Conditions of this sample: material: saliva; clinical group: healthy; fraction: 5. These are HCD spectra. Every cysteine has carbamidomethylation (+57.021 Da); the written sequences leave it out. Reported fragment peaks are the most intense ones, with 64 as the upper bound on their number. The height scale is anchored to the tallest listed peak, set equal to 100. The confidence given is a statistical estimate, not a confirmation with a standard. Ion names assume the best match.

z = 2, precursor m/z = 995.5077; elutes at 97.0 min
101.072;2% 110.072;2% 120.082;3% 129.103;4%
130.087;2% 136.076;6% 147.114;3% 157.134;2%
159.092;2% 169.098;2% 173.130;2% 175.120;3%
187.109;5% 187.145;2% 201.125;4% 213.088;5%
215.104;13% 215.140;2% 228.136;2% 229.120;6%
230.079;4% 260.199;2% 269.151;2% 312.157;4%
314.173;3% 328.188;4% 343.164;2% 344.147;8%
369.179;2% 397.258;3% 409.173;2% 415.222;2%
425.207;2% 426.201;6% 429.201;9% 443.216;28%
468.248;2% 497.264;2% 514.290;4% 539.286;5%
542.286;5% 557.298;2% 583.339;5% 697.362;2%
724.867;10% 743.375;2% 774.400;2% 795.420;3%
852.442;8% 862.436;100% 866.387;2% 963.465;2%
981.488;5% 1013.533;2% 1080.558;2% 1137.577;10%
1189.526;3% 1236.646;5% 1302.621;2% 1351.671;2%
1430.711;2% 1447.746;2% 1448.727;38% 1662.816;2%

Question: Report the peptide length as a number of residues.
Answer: Peptide length = 18 residues.

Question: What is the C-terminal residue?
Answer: Lysine [K].

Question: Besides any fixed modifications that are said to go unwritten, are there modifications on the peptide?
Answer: Yes, as follows: deamidation on Q11.

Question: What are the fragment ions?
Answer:
y1 +K	147.114
y2 +L	260.199
y3 +H	397.258
y4 +W	583.339
y6 +PD	795.420
y7 +G	852.442
y8 +Q(+0.98)	981.488
y9 +V	1080.558
y10 +G	1137.577
y11 +V	1236.646
y12 +D	1351.671
y13 +P	1448.727
y13++	724.867
y14++ +V	774.400
y15 +D	1662.816
b2 +VD	215.104
b3 +I	328.188
b4 +D	443.216
b5 +V	542.286
y1-H2O	129.103
y1-NH3	130.087
y13-H2O	1430.711
b4-H2O	425.207
a2	187.109
a4	415.222
a5	514.290
int. DI-CO	201.125
int. PD	213.088
int. DI	229.120
int. DVP	312.157
int. GVQ(+0.98)G	343.164
int. DID	344.147
int. PDVG	369.179
int. PDVGV	468.248
H immonium	110.072
W immonium	159.092

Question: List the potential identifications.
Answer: VDIDVPDVGVQ(+0.98)GPDWHLK
Estimated confidence: 0.99

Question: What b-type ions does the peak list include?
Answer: b2, b3, b4 and b5.

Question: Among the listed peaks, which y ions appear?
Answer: y1, y2, y3, y4, y6, y7, y8, y9, y10, y11, y12, y13, y14 and y15.